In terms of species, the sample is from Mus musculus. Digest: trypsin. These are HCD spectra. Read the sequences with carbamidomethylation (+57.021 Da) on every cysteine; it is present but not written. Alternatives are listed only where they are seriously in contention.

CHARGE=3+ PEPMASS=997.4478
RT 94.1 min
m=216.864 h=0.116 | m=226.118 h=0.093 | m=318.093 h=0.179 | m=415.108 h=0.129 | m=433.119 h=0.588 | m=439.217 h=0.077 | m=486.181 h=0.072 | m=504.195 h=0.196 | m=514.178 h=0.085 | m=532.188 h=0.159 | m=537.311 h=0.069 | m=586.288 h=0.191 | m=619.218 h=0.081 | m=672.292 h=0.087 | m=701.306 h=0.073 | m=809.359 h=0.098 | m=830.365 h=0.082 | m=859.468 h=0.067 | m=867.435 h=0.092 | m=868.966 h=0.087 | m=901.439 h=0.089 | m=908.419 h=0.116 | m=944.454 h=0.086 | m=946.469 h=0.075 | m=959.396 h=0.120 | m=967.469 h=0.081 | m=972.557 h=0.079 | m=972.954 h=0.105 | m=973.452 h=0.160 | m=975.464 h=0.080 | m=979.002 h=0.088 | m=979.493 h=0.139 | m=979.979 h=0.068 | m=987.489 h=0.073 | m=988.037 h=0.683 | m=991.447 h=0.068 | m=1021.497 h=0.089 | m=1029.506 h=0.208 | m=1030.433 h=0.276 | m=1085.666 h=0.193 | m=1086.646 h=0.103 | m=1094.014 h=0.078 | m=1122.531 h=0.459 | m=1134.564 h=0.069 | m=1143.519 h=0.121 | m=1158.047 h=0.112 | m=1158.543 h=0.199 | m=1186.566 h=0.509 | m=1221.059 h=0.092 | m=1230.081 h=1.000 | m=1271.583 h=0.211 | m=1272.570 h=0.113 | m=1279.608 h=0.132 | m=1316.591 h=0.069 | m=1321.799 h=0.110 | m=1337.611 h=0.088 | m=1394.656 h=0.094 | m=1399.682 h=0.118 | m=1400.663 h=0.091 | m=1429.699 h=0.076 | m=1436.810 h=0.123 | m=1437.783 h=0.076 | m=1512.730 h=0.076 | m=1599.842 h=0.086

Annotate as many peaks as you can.
439.22 y_3+
586.29 y_4+
701.31 y_5+
830.37 y_6+
959.40 y_7+
1030.43 y_8+
1143.52 y_9+
1271.58 y_10+
1399.68 y_11+
1512.73 y_12+
972.95 y_16++
1029.51 y_17++
1094.01 y_18++
1122.53 y_19++
1158.05 y_20++
1186.57 y_21++
1230.08 y_22++
1279.61 y_23++
1394.66 y_25++
318.09 b_3+
433.12 b_4+
532.19 b_5+
619.22 b_6+
1221.06 y_22-H2O++
415.11 b_4-H2O+
514.18 b_5-H2O+
504.20 a_5+
991.45 p-H2O+++
973.45 y_16++ M+1
1158.54 y_20++ M+1

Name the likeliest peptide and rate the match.
SDDDVSGAGELSSEELKQIAEEDFYEK
Posterior probability: 0.99
Other possibilities: none

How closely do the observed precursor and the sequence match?
Taking 997.4473 as the calculated m/z, the error equals +0.5 ppm.

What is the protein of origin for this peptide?
DNA replication licensing factor MCM7 (Mcm7, Q61881), residues 309 to 335.

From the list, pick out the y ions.
y3, y4, y5, y6, y7, y8, y9, y10, y11, y12, y16, y17, y18, y19, y20, y21, y22, y23 and y25.

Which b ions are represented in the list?
b3, b4, b5 and b6.